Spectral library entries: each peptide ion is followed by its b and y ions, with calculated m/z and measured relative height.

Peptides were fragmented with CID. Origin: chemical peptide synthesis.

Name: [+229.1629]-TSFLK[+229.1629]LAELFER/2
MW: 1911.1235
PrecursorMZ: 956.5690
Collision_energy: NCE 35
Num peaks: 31
304.162 3 y_2
331.218 12 b_1
382.701 3 y_6 2+
418.250 10 b_2
451.230 9 y_3
564.314 58 y_4
565.318 35 b_3
574.876 17 b_6 2+
610.394 18 b_7 2+
617.871 9 y_8 2+
674.916 86 b_8 2+
678.402 21 b_4
693.357 23 y_5
731.458 43 b_9 2+
747.948 13 y_10 2+
764.394 27 y_6
791.464 47 y_11 2+
804.992 43 b_10 2+
869.513 65 b_11 2+
877.478 100 y_7
1035.660 39 b_5
1148.744 30 b_6
1219.781 31 b_7
1234.736 25 y_8
1347.820 31 y_9
1348.824 65 b_8
1461.908 18 b_9
1494.888 14 y_10
1581.920 25 y_11
1608.977 9 b_10
1738.019 48 b_11

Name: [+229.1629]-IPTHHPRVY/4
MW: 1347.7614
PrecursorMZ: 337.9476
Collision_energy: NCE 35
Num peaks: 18
182.081 6 y_1
267.655 100 y_4 2+
270.145 3 y_6 3+
272.496 7 b_5 3+
281.150 4 y_2
343.254 29 b_1
356.880 4 b_7 3+
389.903 61 b_8 3+
404.714 33 y_6 2+
408.240 11 b_5 2+
437.251 2 y_3
455.238 13 y_7 2+
456.766 1 b_6 2+
503.764 7 y_8 2+
534.303 26 y_4
534.817 9 b_7 2+
671.362 3 y_5
678.414 2 b_4

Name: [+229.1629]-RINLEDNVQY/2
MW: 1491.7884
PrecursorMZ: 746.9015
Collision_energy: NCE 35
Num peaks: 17
310.140 4 y_2
386.271 3 b_1
428.266 8 b_5 2+
485.780 78 b_6 2+
499.355 2 b_2
523.251 3 y_4
542.801 30 b_7 2+
592.335 21 b_8 2+
613.398 3 b_3
638.278 1 y_5
656.365 100 b_9 2+
726.482 4 b_4
855.525 8 b_5
970.552 28 b_6
1084.595 7 b_7
1183.663 24 b_8
1311.722 2 b_9

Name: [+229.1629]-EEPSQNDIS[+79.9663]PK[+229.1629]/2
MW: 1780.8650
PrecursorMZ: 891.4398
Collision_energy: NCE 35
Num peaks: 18
359.213 9 b_1
376.276 9 y_1
473.328 100 y_2
488.255 25 b_2
640.327 7 y_3
647.816 1 y_9 2+
672.340 3 b_4
712.337 1 y_10 2+
753.411 16 y_4
800.399 6 b_5
868.438 4 y_5
914.442 4 b_6
982.481 2 y_6
1029.469 56 b_7
1142.553 14 b_8
1197.571 7 y_8
1294.624 9 y_9
1309.551 3 b_9

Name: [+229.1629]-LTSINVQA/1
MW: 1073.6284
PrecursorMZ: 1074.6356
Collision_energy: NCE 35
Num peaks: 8
343.254 4 b_1
444.302 8 b_2
531.334 17 b_3
644.418 26 b_4
732.389 1 y_7
758.461 67 b_5
857.529 100 b_6
985.588 74 b_7

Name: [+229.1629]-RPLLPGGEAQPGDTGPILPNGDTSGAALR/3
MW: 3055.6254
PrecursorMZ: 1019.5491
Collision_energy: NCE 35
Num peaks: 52
386.271 3 b_1
487.299 1 y_5
525.319 7 b_8 2+
529.765 4 y_11 2+
560.837 2 b_9 2+
574.331 2 y_6
586.307 4 y_12 2+
596.408 2 b_3
624.867 26 b_10 2+
673.393 2 b_11 2+
675.378 17 y_7
691.375 2 y_14 2+
701.904 2 b_12 2+
709.492 12 b_4
719.886 1 y_15 2+
759.417 72 b_13 2+
790.405 1 y_8
809.941 7 b_14 2+
838.452 14 b_15 2+
847.427 5 y_9
863.566 1 b_6
886.978 8 b_16 2+
904.961 29 y_19 2+
920.588 2 b_7
943.520 51 b_17 2+
961.470 5 y_10
968.990 2 y_20 2+
1000.062 66 b_18 2+
1048.589 1 b_19 2+
1049.630 4 b_8
1058.522 100 y_11
1105.610 2 b_20 2+
1120.668 6 b_9
1134.121 2 b_21 2+
1171.607 18 y_12
1174.578 7 y_25 2+
1191.634 12 b_22 2+
1248.726 35 b_10
1284.691 1 y_13
1336.188 1 y_28 2+
1349.703 2 b_26 2+
1381.743 9 y_14
1385.222 1 b_27 2+
1438.765 8 y_15
1441.764 2 b_28 2+
1517.827 4 b_13
1539.812 16 y_16
1618.875 2 b_14
1675.896 3 b_15
1808.914 7 y_19
1886.033 2 b_17
1999.117 2 b_18

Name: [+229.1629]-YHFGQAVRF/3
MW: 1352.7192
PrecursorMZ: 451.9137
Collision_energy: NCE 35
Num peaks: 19
166.086 4 y_1
265.650 19 b_2 2+
310.679 3 y_5 2+
322.187 7 y_2
339.184 24 b_3 2+
367.695 39 b_4 2+
393.234 10 b_1
412.724 22 y_7 2+
421.256 16 y_3
431.724 28 b_5 2+
467.243 8 b_6 2+
492.293 37 y_4
516.777 3 b_7 2+
530.292 100 b_2
594.827 3 b_8 2+
620.352 25 y_5
677.361 58 b_3
734.382 5 b_4
824.441 7 y_7

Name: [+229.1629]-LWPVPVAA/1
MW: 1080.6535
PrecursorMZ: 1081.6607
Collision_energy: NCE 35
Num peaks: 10
343.254 13 b_1
357.213 6 y_4
529.334 58 b_2
553.334 7 y_6
626.386 17 b_3
725.455 100 b_4
739.414 21 y_7
822.508 2 b_5
921.576 48 b_6
992.613 40 b_7

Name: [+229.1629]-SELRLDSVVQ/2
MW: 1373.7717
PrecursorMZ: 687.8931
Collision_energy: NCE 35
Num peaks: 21
246.145 4 y_2
317.202 3 b_1
414.761 2 b_5 2+
432.245 1 y_4
446.245 19 b_2
472.274 100 b_6 2+
515.790 23 b_7 2+
529.796 1 y_9 2+
559.329 6 b_3
565.324 35 b_8 2+
614.859 95 b_9 2+
660.356 6 y_6
715.430 2 b_4
816.457 2 y_7
828.514 2 b_5
929.541 18 y_8
943.541 7 b_6
1030.573 3 b_7
1058.584 3 y_9
1129.641 12 b_8
1228.710 16 b_9

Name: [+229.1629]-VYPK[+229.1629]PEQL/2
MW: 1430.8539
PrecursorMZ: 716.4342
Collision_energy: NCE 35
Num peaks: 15
260.160 1 y_2
329.239 49 b_1
473.810 42 b_4 2+
486.256 10 y_4
492.302 55 b_2
522.336 2 b_5 2+
552.319 11 y_7 2+
586.858 100 b_6 2+
589.355 3 b_3
650.887 86 b_7 2+
843.514 7 y_5
940.567 89 y_6
946.613 16 b_4
1103.630 58 y_7
1172.708 2 b_6

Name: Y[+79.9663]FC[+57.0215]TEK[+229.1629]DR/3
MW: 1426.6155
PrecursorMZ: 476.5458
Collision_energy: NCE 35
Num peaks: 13
175.119 5 y_1
290.146 3 y_2
324.206 11 y_3 2+
388.727 7 y_4 2+
391.105 12 b_2
439.251 60 y_5 2+
519.266 100 y_6 2+
551.136 13 b_3
569.746 4 b_6 2+
592.800 7 y_7 2+
627.259 5 b_7 2+
652.184 2 b_4
781.226 1 b_5

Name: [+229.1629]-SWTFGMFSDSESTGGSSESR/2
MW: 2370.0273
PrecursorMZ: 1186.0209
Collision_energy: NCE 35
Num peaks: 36
478.226 2 y_4
503.282 9 b_2
565.258 2 y_5
604.329 14 b_3
622.279 3 y_6
643.261 1 y_13 2+
679.301 8 y_7
716.795 2 y_14 2+
751.398 13 b_4
780.348 7 y_8
808.419 20 b_5
810.826 1 y_16 2+
867.380 29 y_9
884.360 4 y_17 2+
934.884 1 y_18 2+
939.460 25 b_6
996.423 4 y_10
1027.923 2 y_19 2+
1083.455 100 y_11
1086.528 21 b_7
1173.560 2 b_8
1198.482 6 y_12
1285.514 19 y_13
1288.587 71 b_9
1375.619 4 b_10
1432.582 17 y_14
1504.662 13 b_11
1563.623 7 y_15
1591.694 4 b_12
1620.644 23 y_16
1692.741 2 b_13
1749.763 4 b_14
1767.713 13 y_17
1806.784 2 b_15
1868.760 11 y_18
1893.816 2 b_16